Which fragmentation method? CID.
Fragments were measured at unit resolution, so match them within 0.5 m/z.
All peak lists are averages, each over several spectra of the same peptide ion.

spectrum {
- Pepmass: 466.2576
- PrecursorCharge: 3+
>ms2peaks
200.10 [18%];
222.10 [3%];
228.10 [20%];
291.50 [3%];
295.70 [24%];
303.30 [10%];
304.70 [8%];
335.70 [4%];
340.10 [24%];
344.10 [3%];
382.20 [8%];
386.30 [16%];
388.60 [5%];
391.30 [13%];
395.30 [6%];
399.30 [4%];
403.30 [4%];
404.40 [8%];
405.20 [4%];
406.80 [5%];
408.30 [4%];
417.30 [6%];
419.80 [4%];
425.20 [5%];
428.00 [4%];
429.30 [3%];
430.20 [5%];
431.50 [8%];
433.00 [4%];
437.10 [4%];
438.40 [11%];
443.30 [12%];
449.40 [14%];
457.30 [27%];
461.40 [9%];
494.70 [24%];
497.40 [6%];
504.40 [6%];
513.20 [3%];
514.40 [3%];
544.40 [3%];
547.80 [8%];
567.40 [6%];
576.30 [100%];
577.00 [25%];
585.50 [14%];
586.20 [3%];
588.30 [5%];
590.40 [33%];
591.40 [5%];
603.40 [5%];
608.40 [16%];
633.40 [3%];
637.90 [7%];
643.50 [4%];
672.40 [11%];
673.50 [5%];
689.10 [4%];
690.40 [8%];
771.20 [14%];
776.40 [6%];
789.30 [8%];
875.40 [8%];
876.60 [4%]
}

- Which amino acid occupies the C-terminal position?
  R (arginine).

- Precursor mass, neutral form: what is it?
  It is 1395.751 Da, since (m/z − 1.00728) × 3 gives that value.

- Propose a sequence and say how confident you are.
  NLYIVSVFGTGAR - 99%

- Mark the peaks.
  {"b11++": 576.30, "y6-H2O": 590.40, "b2 or y2-H2O": 228.10, "y4-H2O or b7-H2O++": 386.30, "y6": 608.40, "y11++ or b5-H2O": 585.50, "b3": 391.30, "y5-H2O": 443.30, "y9-H2O++": 438.40, "y3": 303.30, "y5": 461.40, "y6++": 304.70, "y4": 404.40, "b7++": 395.30, "b4": 504.40, "b9++": 497.40, "b5": 603.40}